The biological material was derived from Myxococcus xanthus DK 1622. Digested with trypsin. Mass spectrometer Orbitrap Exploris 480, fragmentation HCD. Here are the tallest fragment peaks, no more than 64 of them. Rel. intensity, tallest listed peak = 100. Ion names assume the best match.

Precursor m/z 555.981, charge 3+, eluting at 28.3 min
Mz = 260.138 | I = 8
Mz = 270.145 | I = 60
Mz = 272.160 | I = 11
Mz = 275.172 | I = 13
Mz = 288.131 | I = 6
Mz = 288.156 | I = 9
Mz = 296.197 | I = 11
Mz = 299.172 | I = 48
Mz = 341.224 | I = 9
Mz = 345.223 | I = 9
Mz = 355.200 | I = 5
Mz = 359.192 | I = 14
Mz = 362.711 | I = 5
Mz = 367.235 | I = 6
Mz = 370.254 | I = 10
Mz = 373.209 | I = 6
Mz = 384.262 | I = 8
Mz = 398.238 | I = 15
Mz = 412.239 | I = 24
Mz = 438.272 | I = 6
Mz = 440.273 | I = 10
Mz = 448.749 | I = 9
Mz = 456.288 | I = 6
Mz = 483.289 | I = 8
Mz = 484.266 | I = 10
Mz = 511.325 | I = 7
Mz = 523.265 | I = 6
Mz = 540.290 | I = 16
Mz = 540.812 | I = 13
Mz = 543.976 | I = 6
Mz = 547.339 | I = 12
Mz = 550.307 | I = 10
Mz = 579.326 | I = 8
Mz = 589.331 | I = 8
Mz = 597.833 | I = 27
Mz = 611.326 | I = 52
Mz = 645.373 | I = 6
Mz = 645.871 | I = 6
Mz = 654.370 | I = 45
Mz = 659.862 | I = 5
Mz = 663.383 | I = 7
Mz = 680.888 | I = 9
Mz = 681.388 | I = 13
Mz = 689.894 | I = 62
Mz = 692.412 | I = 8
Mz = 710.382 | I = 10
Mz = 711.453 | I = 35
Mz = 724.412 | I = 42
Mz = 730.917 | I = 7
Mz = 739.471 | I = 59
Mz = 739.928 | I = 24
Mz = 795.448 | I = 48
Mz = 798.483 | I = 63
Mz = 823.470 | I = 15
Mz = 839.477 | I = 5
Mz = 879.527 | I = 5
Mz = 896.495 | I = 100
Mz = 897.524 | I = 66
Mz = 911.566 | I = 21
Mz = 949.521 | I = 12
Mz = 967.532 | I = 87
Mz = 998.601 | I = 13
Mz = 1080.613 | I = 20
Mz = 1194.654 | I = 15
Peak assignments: 275.172 -> y3+ +GAK, 540.290 -> y5+ +QH, 611.326 -> y6+ +A, 724.412 -> y7+ +L, 362.711 -> y7++, 795.448 -> y8+ +A, 896.495 -> y9+ +T, 448.749 -> y9++, 967.532 -> y10+ +A, 484.266 -> y10++, 1080.613 -> y11+ +L, 540.812 -> y11++, 1194.654 -> y12+ +N, 597.833 -> y12++, 654.370 -> y13++ +L, 689.894 -> y14++ +A, 288.156 -> b3+ +STV, 359.192 -> b4+ +A, 523.265 -> y5-NH3+, 949.521 -> y10-H2O+, 645.373 -> y13-H2O++, 645.871 -> y13-NH3++, 680.888 -> y14-H2O++, 730.917 -> y15-NH3++, 270.145 -> b3-H2O+, 681.388 -> b7-H2O+, 550.307 -> precursor-NH3+++, 272.160 -> int. TVA, 299.172 -> int. ALN, 398.238 -> int. VALN
Proposed peptide: STVALNLATALAQHGAK
Assignment confidence: secure
Formula: C72H124N22O23
Calculated monoisotopic mass: 1664.9210 Da
Backbone bonds with an ion: 11 of 16
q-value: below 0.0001
From protein: Iron-sulfur cluster carrier protein (MXAN_3803, Q1D5T8)
Neutral mass: 1664.921 Da
Likely also present: LSLSGPLVVAR, charge 2, m/z 556.35; its peaks: 345.223 -> y3+, 711.453 -> y7+, 798.483 -> y8+, 911.566 -> y9+, 998.601 -> y10+